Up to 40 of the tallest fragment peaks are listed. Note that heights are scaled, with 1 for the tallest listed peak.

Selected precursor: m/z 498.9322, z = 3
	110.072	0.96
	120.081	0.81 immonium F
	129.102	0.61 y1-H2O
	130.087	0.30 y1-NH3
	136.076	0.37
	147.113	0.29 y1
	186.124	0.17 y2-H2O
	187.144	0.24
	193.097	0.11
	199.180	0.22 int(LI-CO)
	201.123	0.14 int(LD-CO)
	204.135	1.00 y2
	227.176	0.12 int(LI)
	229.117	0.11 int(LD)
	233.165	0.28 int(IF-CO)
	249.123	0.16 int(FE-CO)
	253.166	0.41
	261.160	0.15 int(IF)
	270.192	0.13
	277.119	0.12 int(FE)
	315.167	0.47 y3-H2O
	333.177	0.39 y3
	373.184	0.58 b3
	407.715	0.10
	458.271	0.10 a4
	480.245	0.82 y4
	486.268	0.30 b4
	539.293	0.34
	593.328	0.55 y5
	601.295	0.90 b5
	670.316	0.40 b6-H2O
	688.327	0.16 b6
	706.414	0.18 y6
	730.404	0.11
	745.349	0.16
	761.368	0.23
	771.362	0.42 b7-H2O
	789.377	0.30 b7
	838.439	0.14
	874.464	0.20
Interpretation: RSELDSTLIFEGK
How sure: firm, 99%
Close rivals: none close
Monoisotopic mass: 1493.7726 Da | Explained intensity: 74% | Bond coverage: 10 of 12 | From protein: ABC transporter permease (TPE_1912, S6A4E9) | Precursor neutral mass: 1493.775 Da | Residues whose order the peaks leave open: R1-E3

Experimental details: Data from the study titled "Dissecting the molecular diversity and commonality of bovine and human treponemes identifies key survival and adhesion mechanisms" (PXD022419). Sample details: organism: Treponema pedis; material: cell pellet. Proteins were proteolysed with trypsin. Spectrometer: Q Exactive.